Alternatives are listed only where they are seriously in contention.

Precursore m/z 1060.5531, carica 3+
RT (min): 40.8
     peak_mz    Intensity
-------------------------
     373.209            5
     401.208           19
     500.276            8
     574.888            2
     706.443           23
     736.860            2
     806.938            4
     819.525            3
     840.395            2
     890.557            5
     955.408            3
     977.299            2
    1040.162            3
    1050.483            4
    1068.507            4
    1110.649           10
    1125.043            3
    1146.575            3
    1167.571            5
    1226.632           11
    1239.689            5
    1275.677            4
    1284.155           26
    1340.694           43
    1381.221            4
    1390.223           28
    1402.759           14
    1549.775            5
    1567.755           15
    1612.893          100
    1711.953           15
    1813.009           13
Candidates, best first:
- [Formyl]-TTGIVLDSGDGVSHTVPIYEGYALPHAILR (0.15)
- T[Formyl]TGIVLDSGDGVSHTVPIYEGYALPHAILR (0.10)
- TT[Formyl]GIVLDSGDGVSHTVPIYEGYALPHAILR (0.10)
The fragments leave the site open.
Fragment ions for the leading candidate: y6 (706.44); y7 (819.53); y8 (890.56); y10 (1110.65); y11 (1239.69); y12 (1402.76); y14 (1612.89); y14^2+ (806.94); y15 (1711.95); y16 (1813.01); y23^2+ (1226.63); y24^2+ (1284.16); y25^2+ (1340.69); y26^2+ (1390.22); b4 (401.21); b5 (500.28); b16 (1567.76); y26-H2O^2+ (1381.22); b16-H2O (1549.78); a4 (373.21)

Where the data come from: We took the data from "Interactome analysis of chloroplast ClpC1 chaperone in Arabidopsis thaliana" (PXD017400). The sample analysed here came from Arabidopsis thaliana. Sample conditions: material: rosette leaf, StrepTactin affinity eluate. Digestion enzyme: trypsin. What were the spectra measured on? Q Exactive.